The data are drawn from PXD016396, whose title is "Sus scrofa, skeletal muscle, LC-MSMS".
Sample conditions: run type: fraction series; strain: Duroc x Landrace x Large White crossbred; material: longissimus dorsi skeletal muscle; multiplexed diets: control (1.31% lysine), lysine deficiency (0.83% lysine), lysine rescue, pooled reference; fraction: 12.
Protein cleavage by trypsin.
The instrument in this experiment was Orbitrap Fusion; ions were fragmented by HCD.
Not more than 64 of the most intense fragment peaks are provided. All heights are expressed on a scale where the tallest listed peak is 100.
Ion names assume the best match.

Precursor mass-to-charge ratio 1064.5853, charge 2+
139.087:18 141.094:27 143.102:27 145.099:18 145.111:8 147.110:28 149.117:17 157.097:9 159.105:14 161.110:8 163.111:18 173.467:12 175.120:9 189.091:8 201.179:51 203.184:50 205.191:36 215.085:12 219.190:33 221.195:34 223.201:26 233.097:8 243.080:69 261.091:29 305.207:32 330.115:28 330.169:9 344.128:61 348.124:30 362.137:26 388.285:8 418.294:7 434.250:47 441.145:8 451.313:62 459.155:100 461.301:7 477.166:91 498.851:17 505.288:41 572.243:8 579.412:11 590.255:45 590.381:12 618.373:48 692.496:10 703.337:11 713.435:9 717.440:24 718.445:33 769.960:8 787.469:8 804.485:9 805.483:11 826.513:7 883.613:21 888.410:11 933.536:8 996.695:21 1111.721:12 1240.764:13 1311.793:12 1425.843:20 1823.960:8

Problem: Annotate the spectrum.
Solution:
  451.313 y1 +K(itraq8)
  883.613 y2 +K(itraq8)
  996.695 y3 +I
  1111.721 y4 +D
  1240.764 y5 +E
  1311.793 y6 +A
  1425.843 y7 +N
  713.435 y7^2
  769.960 y8^2 +L
  826.513 y9^2 +L
  261.091 b2 +(ac)-SM
  362.137 b3 +T
  477.166 b4 +D
  590.255 b5 +L
  703.337 b6 +L
  888.410 b8 +NA
  243.080 b2-18
  344.128 b3-18
  459.155 b4-18
  572.243 b5-18
  233.097 a2
  348.124 internal MTD

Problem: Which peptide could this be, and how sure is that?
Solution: (ac)-SMTDLLNAEDIK(itraq8)K(itraq8) (0.99)

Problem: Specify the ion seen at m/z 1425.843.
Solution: Ion y7 is the peak at m/z 1425.843: the last 7 residues (NAEDIKK), charge 1+.

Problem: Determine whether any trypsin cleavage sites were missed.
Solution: No cut occurred after K12, so the count is 1.

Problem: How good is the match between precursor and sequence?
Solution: m/z (calc) = 1064.5926; error = -6.9 ppm.

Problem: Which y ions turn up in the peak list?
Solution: y1, y2, y3, y4, y5, y6, y7, y8 and y9.